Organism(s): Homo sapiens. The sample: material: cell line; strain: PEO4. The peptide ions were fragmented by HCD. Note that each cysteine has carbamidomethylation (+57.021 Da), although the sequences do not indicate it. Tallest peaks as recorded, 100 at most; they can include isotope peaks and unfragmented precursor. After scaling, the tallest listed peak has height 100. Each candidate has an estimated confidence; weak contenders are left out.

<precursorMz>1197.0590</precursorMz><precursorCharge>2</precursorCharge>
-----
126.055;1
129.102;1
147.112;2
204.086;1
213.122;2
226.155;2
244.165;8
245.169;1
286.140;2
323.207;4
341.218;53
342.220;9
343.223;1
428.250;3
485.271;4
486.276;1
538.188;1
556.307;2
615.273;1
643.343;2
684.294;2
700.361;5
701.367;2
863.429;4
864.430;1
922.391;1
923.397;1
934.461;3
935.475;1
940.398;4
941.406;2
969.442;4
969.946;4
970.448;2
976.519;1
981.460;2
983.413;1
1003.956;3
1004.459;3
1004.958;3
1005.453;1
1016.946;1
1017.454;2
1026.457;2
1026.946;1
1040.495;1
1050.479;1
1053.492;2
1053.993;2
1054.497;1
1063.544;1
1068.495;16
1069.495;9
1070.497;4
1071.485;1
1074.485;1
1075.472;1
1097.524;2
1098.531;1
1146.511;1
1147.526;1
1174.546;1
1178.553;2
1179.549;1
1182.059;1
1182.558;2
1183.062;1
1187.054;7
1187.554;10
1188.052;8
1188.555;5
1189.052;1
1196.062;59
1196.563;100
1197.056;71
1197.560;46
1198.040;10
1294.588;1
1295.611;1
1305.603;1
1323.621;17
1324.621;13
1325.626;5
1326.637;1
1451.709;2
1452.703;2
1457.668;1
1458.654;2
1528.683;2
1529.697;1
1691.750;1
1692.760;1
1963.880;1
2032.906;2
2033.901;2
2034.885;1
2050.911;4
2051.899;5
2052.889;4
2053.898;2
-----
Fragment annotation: {"129.102": "y1-H2O", "147.112": "y1", "226.155": "y2-H2O", "244.165": "y2", "245.169": "y2 isotope", "323.207": "y3-H2O", "341.218": "y3", "342.220": "y3 isotope", "343.223": "y3 2nd isotope", "428.250": "y4", "485.271": "y5", "486.276": "y5 isotope", "556.307": "y6", "643.343": "y7", "700.361": "y8", "701.367": "y8 isotope", "863.429": "y9", "864.430": "y9 isotope", "934.461": "y10", "1026.946": "b18²⁺", "1075.472": "b19²⁺", "1097.524": "y11", "1098.531": "y11 isotope", "1305.603": "y13-H2O", "1323.621": "y13", "1324.621": "y13 isotope", "1325.626": "y13 2nd isotope", "1326.637": "y13 3rd isotope", "1451.709": "y14", "1452.703": "y14 isotope"}
Match: [Acetyl]-EVCHITCKPEYAYGSAGSPPK, 0.90
PTMs: acetylation on the N-terminus
Monoisotopic mass: 2392.0828 Da
Source protein: Peptidyl-prolyl cis-trans isomerase FKBP4 (FKBP4, Q02790)
Order taken from the database: E1-C7, P9-E10